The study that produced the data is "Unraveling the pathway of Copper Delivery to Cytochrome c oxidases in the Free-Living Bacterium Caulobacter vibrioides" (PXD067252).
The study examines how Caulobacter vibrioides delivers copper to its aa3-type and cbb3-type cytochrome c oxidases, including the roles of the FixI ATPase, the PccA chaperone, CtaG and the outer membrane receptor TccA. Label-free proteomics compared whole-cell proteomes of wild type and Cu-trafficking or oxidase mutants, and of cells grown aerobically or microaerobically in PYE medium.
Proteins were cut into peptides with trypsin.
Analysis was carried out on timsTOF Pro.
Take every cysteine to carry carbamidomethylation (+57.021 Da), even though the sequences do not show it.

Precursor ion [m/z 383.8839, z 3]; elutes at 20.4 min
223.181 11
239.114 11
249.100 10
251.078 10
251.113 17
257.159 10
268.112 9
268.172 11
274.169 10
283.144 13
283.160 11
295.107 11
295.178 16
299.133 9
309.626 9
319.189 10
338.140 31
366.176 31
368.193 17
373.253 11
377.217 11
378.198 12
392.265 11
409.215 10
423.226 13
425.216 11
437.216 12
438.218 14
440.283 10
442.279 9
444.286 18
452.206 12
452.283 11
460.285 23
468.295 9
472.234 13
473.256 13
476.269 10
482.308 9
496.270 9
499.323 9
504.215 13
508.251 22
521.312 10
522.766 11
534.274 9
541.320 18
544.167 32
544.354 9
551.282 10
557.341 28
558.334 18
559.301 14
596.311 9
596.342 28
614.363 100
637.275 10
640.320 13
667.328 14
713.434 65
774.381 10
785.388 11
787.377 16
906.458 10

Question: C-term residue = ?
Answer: The residue is arginine (R).

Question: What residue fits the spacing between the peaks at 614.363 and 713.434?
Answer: The distance between the peaks is 99.071, which fits the residue mass of valine (V), 99.068.

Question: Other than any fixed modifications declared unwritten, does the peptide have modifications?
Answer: No reportable modification.

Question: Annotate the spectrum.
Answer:
373.253,y3+
460.285,y4+
557.341,y5+
614.363,y6+
713.434,y7+
437.216,b4+
257.159,y2-NH3+
442.279,y4-H2O+
596.342,y6-H2O+
366.176,int. VEH

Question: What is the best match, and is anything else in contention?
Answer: AVEHVGPSVVR
Confidence: confident, 99%
Lower-ranked matches: none close